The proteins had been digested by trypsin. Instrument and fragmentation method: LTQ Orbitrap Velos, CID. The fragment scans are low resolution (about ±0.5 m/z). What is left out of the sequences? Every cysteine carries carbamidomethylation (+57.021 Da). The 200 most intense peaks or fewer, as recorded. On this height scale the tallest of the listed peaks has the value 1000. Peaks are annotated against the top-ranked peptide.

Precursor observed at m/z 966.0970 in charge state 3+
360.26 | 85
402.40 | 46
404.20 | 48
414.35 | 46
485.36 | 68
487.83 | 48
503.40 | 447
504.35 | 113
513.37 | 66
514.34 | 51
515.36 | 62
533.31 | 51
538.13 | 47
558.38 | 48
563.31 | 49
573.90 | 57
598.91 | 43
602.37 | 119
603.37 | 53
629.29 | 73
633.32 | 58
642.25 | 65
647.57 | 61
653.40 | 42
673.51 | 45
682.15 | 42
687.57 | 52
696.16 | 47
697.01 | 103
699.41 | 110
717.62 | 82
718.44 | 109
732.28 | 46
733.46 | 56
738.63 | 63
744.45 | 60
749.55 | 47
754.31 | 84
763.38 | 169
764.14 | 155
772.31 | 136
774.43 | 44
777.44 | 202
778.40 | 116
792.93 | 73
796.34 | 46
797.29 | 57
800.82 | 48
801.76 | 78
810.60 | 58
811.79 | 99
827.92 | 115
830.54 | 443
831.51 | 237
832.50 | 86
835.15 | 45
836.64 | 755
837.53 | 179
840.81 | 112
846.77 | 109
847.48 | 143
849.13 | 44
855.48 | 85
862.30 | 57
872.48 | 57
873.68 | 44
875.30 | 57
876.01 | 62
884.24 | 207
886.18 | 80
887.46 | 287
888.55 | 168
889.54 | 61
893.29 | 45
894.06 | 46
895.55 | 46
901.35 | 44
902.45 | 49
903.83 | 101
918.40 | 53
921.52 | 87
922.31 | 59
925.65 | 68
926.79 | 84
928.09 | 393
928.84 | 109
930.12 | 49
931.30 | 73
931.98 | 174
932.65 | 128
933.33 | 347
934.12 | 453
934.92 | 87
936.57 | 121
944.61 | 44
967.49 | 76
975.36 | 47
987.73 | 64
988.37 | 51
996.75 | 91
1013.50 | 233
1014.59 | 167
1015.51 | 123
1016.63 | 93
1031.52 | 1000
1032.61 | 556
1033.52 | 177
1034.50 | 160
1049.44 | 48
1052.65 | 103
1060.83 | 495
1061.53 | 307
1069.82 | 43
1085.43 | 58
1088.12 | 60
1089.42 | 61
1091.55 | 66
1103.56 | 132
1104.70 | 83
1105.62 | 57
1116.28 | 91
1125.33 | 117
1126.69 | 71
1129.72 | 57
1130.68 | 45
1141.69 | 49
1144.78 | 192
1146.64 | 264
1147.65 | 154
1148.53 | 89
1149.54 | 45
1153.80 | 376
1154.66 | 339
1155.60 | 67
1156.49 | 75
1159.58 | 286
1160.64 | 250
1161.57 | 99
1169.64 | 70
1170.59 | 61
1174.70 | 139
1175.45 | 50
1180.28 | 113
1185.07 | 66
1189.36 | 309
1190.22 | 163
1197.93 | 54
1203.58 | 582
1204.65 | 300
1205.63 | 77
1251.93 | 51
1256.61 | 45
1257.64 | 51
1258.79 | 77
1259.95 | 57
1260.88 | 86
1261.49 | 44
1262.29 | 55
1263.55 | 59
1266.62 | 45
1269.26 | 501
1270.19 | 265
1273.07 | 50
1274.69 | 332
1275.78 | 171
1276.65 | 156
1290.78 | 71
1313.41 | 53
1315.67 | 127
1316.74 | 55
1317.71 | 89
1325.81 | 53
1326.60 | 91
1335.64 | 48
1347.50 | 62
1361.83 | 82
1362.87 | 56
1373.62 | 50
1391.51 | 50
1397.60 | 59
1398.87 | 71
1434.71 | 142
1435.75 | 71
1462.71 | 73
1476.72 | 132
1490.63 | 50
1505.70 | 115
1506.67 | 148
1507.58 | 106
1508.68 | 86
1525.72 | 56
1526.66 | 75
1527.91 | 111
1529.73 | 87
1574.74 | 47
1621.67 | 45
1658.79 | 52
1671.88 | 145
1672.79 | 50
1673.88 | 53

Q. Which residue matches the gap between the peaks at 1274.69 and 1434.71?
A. gap=160.02; residue=cysteine (C) with carbamidomethylation; residue mass=160.03

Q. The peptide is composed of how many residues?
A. 28 residues in total.

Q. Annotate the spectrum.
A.
ion	m/z
y3	402.40
y4	503.40
y6	733.46
y7	830.54
y9	944.61
y10	1031.52
y11	1146.64
y12	1203.58
y13	1274.69
y14	1434.71
y15	1505.70
y18 2+	903.83
y19 2+	931.98
y21 2+	1060.83
y22 2+	1125.33
y23 2+	1153.80
y24 2+	1189.36
y25 2+	1269.26
y27 3+	928.09
b3	360.26
b7	777.44
b10	1091.55
b14	1462.71
b16 2+	847.48
b18 2+	933.33
b27 2+	1361.83
y4-H2O	485.36
b13-H2O	1373.62
y5 or y12 2+	602.37
y8 or b8-H2O	887.46
y20 2+ or b20-H2O 2+	996.75
y4 isotope	504.35
b7 isotope	778.40
y7 isotope	831.51
y10 isotope	1032.61
y11 isotope	1147.65
y12 isotope	1204.65
y13 isotope	1275.78
y14 isotope	1435.75

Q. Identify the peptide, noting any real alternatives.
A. DMICAGEKEGGKDACAGDSGGPMVTLNR [99%]

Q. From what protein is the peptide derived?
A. Mannan-binding lectin serine protease 1 (MASP1, P48740), residues 628 to 655.

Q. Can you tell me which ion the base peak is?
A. The ion y10 accounts for m/z 1031.52: the last 10 residues (SGGPMVTLNR), charge 1+.

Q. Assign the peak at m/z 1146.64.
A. The ion y11 accounts for m/z 1146.64: the last 11 residues (DSGGPMVTLNR), charge 1+.